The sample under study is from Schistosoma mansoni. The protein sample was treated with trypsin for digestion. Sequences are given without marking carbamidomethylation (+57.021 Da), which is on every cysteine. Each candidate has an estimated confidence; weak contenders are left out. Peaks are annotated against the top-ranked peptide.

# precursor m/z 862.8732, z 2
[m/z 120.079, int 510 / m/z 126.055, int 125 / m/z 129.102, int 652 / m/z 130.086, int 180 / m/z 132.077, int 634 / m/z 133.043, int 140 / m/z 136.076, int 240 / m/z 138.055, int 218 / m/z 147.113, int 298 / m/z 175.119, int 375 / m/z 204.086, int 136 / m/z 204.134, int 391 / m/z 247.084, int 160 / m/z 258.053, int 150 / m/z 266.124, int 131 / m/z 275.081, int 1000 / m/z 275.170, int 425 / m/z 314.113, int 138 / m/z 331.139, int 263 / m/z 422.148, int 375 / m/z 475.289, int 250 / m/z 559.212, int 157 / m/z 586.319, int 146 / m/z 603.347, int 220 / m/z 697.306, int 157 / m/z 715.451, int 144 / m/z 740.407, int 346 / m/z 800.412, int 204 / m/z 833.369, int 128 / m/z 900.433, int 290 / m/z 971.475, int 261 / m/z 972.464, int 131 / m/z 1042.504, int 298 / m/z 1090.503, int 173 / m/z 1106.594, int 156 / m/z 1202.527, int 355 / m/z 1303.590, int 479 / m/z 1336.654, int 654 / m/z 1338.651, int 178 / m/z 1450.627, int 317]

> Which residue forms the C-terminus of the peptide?
That is lysine (K).

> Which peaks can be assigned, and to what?
147.11 -> y1 +K | 204.13 -> y2 +G | 275.17 -> y3 +A | 475.29 -> y5 +SL | 603.35 -> y6 +Q | 740.41 -> y7 +H | 900.43 -> y8 +C | 971.48 -> y9 +A | 1042.50 -> y10 +A | 1202.53 -> y11 +C | 1303.59 -> y12 +T | 275.08 -> b2 +NC | 422.15 -> b3 +F | 129.10 -> y1-18 | 130.09 -> y1-17 | 586.32 -> y6-17 | 258.05 -> b2-17 | 247.08 -> a2 | 266.12 -> internal HQ | 120.08 -> immonium F | 133.04 -> immonium C(cam)

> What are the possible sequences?
NCFTCAACHQSLAGK (good, 90%)

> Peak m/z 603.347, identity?
m/z 603.347 = y6; the last 6 residues (QSLAGK), charge 1+.